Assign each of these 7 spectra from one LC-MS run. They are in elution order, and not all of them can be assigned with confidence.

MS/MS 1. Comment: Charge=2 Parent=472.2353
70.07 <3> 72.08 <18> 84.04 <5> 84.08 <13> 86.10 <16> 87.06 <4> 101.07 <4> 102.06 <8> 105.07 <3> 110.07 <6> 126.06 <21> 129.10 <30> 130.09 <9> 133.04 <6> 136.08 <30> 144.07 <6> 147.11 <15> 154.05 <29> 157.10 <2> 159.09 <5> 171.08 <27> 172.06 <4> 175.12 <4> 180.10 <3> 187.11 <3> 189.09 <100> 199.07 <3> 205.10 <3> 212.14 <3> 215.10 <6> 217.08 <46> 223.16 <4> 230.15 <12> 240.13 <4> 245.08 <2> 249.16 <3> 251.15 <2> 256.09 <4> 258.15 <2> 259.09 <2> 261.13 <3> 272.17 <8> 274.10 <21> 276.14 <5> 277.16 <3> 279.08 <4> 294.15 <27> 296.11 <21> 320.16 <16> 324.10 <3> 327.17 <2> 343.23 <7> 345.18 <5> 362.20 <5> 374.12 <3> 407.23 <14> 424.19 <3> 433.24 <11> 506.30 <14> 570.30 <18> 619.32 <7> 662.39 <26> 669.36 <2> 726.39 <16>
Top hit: SEGVYLM[+15.9949]K as its M+1 isotope
Confidence: 0.99
Peak assignments:
m/z 72.08: immonium V
m/z 84.04: immonium E-H2O
m/z 84.08: immonium K-NH3
m/z 86.10: immonium L/I
m/z 102.06: immonium E
m/z 129.10: y1-H2O
m/z 130.09: y1-NH3
m/z 136.08: immonium Y
m/z 147.11: y1
m/z 157.10: int GV
m/z 189.09: a2
m/z 199.07: b2-H2O
m/z 217.08: b2
m/z 230.15: y2-CH4SO
m/z 249.16: int YL-CO
m/z 256.09: b3-H2O
m/z 261.13: int LM[+15.9949]
m/z 274.10: b3
m/z 276.14: y2-H2O
m/z 277.16: int YL
m/z 294.15: y2
m/z 320.16: int GVY
m/z 343.23: y3-CH4SO
m/z 407.23: y3
m/z 424.19: int YLM[+15.9949]
m/z 433.24: int GVYL
m/z 506.30: y4-CH4SO
m/z 570.30: y4
m/z 662.39: y6-CH4SO
m/z 669.36: y5
m/z 726.39: y6

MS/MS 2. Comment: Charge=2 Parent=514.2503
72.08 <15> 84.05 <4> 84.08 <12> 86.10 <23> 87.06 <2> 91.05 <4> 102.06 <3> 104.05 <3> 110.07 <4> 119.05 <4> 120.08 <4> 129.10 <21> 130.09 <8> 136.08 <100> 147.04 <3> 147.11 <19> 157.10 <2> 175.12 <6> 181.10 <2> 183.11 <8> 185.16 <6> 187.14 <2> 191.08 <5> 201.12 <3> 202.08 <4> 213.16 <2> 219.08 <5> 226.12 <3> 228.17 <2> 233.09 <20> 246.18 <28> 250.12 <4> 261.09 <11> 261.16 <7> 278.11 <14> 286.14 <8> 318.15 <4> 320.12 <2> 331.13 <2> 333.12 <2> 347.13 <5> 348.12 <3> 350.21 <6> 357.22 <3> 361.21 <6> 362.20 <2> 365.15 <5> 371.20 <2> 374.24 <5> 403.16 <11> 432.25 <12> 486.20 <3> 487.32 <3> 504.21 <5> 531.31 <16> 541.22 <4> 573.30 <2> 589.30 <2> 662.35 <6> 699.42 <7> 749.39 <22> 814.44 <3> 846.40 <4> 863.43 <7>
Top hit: YNSMVADVK as its M+1 isotope
Confidence: 0.99
Peak assignments:
m/z 72.08: immonium V
m/z 84.08: immonium K-NH3
m/z 87.06: immonium N
m/z 104.05: immonium M
m/z 129.10: y1-H2O
m/z 130.09: y1-NH3
m/z 136.08: immonium Y
m/z 147.11: y1
m/z 191.08: int SM-CO
m/z 202.08: int NS
m/z 219.08: int SM
m/z 228.17: y2-H2O
m/z 246.18: y2
m/z 250.12: a2
m/z 261.09: b2-NH3
m/z 278.11: b2
m/z 286.14: int VAD
m/z 318.15: int SMV
m/z 333.12: int NSM
m/z 347.13: b3-H2O
m/z 348.12: b3-NH3
m/z 361.21: y3
m/z 365.15: b3
m/z 432.25: y4
m/z 531.31: y5
m/z 662.35: y6
m/z 749.39: y7
m/z 846.40: y8-NH3
m/z 863.43: y8

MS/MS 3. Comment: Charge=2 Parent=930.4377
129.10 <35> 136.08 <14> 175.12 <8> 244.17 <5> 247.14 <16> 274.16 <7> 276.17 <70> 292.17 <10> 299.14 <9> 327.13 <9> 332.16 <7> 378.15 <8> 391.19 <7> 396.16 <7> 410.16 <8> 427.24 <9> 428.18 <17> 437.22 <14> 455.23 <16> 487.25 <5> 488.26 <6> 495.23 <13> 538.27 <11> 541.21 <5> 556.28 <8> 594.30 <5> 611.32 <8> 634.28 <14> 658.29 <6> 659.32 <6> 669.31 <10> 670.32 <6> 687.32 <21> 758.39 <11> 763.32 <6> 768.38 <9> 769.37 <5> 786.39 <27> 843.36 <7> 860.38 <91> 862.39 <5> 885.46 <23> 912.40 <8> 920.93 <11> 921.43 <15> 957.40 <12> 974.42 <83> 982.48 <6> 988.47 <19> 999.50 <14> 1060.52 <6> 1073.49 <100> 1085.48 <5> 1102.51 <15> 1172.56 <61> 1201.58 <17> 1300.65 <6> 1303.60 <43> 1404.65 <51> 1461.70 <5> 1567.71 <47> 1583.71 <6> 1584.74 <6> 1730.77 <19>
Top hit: KYYTMVVNPENEDTR as its M+1 isotope
Confidence: 0.99
Peak assignments:
m/z 136.08: immonium Y
m/z 175.12: y1
m/z 274.16: b2-H2O
m/z 276.17: y2
m/z 292.17: b2
m/z 299.14: int YY-CO
m/z 327.13: int YY
m/z 332.16: int TMV
m/z 378.15: int YTM-H2O
m/z 391.19: y3
m/z 396.16: int YTM
m/z 427.24: a3
m/z 428.18: int YYT
m/z 437.22: b3-H2O
m/z 455.23: b3
m/z 495.23: int YTMV
m/z 538.27: b4-H2O
m/z 556.28: b4
m/z 634.28: y5
m/z 669.31: b5-H2O
m/z 670.32: b11(2+)
m/z 687.32: b5
m/z 758.39: a6
m/z 763.32: y6
m/z 768.38: b6-H2O
m/z 769.37: b6-NH3
m/z 786.39: b6
m/z 843.36: y7-NH3
m/z 860.38: y7
m/z 885.46: b7
m/z 920.93: precursor-H2O(2+)
m/z 921.43: precursor-NH3(2+)
m/z 957.40: y8-NH3
m/z 974.42: y8
m/z 982.48: b8-NH3
m/z 999.50: b8
m/z 1073.49: y9
m/z 1172.56: y10
m/z 1303.60: y11
m/z 1404.65: y12
m/z 1567.71: y13
m/z 1583.71: b13
m/z 1730.77: y14

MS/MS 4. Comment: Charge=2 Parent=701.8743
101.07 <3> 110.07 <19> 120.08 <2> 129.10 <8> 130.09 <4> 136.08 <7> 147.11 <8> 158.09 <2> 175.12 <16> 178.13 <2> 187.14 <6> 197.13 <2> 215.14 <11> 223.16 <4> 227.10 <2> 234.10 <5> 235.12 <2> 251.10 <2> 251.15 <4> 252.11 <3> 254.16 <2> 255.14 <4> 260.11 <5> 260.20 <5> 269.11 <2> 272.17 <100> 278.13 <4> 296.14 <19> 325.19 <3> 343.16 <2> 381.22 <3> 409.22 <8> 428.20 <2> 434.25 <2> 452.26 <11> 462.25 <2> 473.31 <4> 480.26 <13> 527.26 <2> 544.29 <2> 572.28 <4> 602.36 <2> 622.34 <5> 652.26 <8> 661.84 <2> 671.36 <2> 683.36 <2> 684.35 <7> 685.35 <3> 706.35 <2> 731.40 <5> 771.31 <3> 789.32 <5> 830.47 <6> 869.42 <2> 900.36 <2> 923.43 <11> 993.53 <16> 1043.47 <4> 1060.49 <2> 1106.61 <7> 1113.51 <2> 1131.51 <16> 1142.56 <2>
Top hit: GTHLYVEEGGVLK as its M+1 isotope
Confidence: 0.99
Peak assignments:
m/z 110.07: immonium H
m/z 129.10: y1-H2O
m/z 130.09: y1-NH3
m/z 136.08: immonium Y
m/z 147.11: y1
m/z 260.20: y2
m/z 278.13: b3-H2O
m/z 296.14: b3
m/z 343.16: int EGGV
m/z 381.22: a4
m/z 409.22: b4
m/z 473.31: y5
m/z 544.29: a5
m/z 572.28: b5
m/z 602.36: y6
m/z 622.34: y11(2+)
m/z 671.36: b6
m/z 731.40: y7
m/z 830.47: y8
m/z 993.53: y9
m/z 1043.47: b10
m/z 1106.61: y10
m/z 1142.56: b11

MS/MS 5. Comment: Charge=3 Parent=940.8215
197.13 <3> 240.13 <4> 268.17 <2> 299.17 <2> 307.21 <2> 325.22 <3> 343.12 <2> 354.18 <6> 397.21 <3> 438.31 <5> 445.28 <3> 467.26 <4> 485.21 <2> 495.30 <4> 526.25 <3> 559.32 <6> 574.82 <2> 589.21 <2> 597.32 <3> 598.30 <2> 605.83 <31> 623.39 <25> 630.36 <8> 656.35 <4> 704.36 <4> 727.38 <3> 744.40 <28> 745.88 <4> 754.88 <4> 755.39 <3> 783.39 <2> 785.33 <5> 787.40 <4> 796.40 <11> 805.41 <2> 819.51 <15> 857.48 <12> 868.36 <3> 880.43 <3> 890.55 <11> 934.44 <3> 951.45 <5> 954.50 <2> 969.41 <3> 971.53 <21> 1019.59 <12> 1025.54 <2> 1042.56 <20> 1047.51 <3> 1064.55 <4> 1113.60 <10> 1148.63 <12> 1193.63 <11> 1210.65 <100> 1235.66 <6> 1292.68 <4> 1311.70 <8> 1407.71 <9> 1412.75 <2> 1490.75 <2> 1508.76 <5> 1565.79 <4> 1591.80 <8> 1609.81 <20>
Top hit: KPVLGQPVAEESGDTTPAANINANNAIK as its M+1 isotope
Confidence: 0.99
Peak assignments:
m/z 197.13: int PV
m/z 240.13: int PAA
m/z 268.17: int PVA
m/z 299.17: int LGQ
m/z 307.21: b3-H2O
m/z 325.22: b3
m/z 354.18: int PAAN
m/z 397.21: int PVAE
m/z 438.31: b4
m/z 445.28: y4
m/z 467.26: int PAANI
m/z 495.30: int PVLGQ
m/z 526.25: int PVAEE
m/z 559.32: y5
m/z 574.82: b11(2+)
m/z 597.32: y12-NH3(2+)
m/z 605.83: y12(2+)
m/z 623.39: b6
m/z 630.36: y6
m/z 656.35: y13(2+)
m/z 704.36: b14(2+)
m/z 727.38: y7-NH3
m/z 744.40: y7
m/z 745.88: b15-H2O(2+)
m/z 754.88: b15(2+)
m/z 755.39: y15-H2O(2+)
m/z 796.40: b16-H2O(2+)
m/z 805.41: b16(2+)
m/z 819.51: b8
m/z 857.48: y8
m/z 890.55: b9
m/z 954.50: y9-NH3
m/z 971.53: y9
m/z 1019.59: b10
m/z 1025.54: y10-NH3
m/z 1042.56: y10
m/z 1113.60: y11
m/z 1148.63: b11
m/z 1193.63: y12-NH3
m/z 1210.65: y12
m/z 1235.66: b12
m/z 1292.68: b13
m/z 1311.70: y13
m/z 1407.71: b14
m/z 1412.75: y14
m/z 1490.75: b15-H2O
m/z 1508.76: b15
m/z 1591.80: b16-H2O
m/z 1609.81: b16

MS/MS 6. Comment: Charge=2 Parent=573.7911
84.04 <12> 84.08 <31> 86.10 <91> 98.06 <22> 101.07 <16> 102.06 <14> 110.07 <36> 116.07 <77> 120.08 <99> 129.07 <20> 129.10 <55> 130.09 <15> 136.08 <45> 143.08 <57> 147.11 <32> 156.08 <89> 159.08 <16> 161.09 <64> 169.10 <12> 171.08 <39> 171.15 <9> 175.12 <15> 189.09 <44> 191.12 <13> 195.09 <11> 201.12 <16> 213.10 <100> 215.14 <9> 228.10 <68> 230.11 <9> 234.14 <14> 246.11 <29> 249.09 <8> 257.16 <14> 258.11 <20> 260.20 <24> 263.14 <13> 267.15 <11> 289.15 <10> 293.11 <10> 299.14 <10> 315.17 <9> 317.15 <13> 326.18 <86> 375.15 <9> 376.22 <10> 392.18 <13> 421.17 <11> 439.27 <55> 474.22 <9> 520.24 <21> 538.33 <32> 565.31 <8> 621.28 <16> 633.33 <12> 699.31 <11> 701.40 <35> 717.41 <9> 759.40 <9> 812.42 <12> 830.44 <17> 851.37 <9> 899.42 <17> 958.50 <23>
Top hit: STGAEYVILGH
Confidence: 0.99
Peak assignments:
m/z 84.04: immonium E-H2O
m/z 86.10: immonium L/I
m/z 101.07: int GA-CO
m/z 102.06: immonium E
m/z 110.07: immonium H
m/z 129.07: int GA
m/z 136.08: immonium Y
m/z 156.08: y1
m/z 159.08: int TG
m/z 161.09: a2
m/z 171.08: b2-H2O
m/z 189.09: b2
m/z 195.09: y2-H2O
m/z 213.10: y2
m/z 228.10: b3-H2O
m/z 230.11: int TGA
m/z 246.11: b3
m/z 258.11: int GAE
m/z 263.14: int YV
m/z 289.15: a4
m/z 293.11: int EY
m/z 299.14: b4-H2O
m/z 317.15: b4
m/z 326.18: y3
m/z 376.22: int YVI
m/z 392.18: int EYV
m/z 421.17: int GAEY
m/z 439.27: y4
m/z 538.33: y5
m/z 701.40: y6
m/z 830.44: y7
m/z 958.50: y9

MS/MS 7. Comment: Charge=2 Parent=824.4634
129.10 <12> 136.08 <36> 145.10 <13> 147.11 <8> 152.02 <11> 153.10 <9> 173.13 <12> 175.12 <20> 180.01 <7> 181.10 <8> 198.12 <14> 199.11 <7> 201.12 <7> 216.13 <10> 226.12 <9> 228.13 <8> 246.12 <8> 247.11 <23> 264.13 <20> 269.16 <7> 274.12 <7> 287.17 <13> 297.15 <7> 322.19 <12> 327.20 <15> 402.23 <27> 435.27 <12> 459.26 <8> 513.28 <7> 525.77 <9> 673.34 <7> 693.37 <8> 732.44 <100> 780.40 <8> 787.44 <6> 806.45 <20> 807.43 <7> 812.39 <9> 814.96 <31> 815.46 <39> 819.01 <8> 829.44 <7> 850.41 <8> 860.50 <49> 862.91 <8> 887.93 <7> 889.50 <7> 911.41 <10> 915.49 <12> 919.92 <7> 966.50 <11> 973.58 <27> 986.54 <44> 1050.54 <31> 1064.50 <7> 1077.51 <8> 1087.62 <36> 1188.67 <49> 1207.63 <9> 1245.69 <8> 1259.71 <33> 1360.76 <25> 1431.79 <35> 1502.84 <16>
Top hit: VLNILQHADIQPGTK as its M+1 isotope
Confidence: 0.55
Peak assignments:
m/z 129.10: y1-H2O
m/z 147.11: y1
m/z 287.17: y3-H2O
m/z 327.20: b3
m/z 402.23: y4
m/z 814.96: precursor-H2O(2+)
m/z 815.46: precursor-NH3(2+)
m/z 829.44: y8
m/z 966.50: y9
m/z 986.54: b9-H2O
m/z 1077.51: y10-NH3
m/z 1207.63: y11
m/z 1245.69: b11

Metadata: The analysed material came from Segatella baroniae B14. Sample conditions: strain: B14; material: cells; medium: M2-B. Enzyme used for proteolysis: trypsin. Data were collected with HCD fragmentation on Q Exactive HF.